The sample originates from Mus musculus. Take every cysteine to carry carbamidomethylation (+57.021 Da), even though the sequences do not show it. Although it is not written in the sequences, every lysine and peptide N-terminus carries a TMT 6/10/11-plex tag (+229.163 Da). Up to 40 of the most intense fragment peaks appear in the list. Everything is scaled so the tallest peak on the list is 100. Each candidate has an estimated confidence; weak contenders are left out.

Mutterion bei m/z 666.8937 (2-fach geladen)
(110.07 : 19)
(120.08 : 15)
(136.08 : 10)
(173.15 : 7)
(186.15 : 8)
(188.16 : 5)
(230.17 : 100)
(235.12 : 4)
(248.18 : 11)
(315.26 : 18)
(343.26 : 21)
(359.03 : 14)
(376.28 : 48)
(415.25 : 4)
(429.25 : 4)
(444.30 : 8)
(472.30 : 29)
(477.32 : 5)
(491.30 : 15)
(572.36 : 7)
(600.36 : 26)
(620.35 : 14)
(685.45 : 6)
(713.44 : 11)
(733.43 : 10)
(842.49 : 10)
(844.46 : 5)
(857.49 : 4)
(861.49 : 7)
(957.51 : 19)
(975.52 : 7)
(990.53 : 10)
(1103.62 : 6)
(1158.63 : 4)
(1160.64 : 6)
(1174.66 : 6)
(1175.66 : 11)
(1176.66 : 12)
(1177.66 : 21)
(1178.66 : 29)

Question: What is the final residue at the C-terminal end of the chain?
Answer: Lysine, written K.

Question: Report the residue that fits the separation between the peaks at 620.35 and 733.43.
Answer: The step is 113.08; leucine or isoleucine (L/I) has residue mass 113.08 and matches it.

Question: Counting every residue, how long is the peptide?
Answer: Residue count: 7.

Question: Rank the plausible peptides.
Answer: LQELEN[Deamidated]K [0.85]; alternatively LEQLEN[Deamidated]K [0.15]
The order of two neighbouring residues is in doubt.

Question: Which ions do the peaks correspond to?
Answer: y1 (376.28), y2 (491.30), y3 (620.35), y4 (733.43), y6 (990.53), b1 (343.26), b3 (600.36), b4 (713.44), b5 (842.49), b6 (957.51), y5-18 (844.46), a1 (315.26), a3 (572.36), a4 (685.45), intact tag (230.17)